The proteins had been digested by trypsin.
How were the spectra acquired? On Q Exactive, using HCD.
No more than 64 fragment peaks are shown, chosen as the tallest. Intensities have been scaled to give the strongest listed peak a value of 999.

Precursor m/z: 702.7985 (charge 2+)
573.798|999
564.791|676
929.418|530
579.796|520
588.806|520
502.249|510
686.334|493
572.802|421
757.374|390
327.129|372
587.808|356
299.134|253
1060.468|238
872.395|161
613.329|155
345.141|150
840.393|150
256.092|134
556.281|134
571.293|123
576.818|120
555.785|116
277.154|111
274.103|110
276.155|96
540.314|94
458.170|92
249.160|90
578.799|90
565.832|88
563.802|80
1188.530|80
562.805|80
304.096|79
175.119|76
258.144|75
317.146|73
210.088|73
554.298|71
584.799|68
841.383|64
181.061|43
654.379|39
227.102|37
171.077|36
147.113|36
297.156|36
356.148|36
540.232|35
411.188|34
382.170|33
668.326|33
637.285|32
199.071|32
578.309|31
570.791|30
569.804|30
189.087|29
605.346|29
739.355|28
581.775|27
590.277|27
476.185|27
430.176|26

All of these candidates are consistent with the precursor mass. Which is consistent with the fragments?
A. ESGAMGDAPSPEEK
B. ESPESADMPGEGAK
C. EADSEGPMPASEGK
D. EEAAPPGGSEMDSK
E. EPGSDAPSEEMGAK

A. b and y ion matches: 12 for A, 2 for B, 1 for C, 1 for D and 2 for E.

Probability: 99%
Identified fragments:
147.113: y1
189.087: a2
199.071: b2-H2O
256.092: b3-H2O
258.144: y2-H2O
274.103: b3
276.155: y2
304.096: int. MGD
317.146: a4
327.129: b4-H2O
345.141: b4
356.148: int. PEE
411.188: int. PSPE
458.170: b5-H2O
476.185: b5
502.249: y4
540.232: int. PSPEE
668.326: y6-H2O
686.334: y6
739.355: y7-H2O
757.374: y7
872.395: y8
929.418: y9
1060.468: y10
1188.530: y12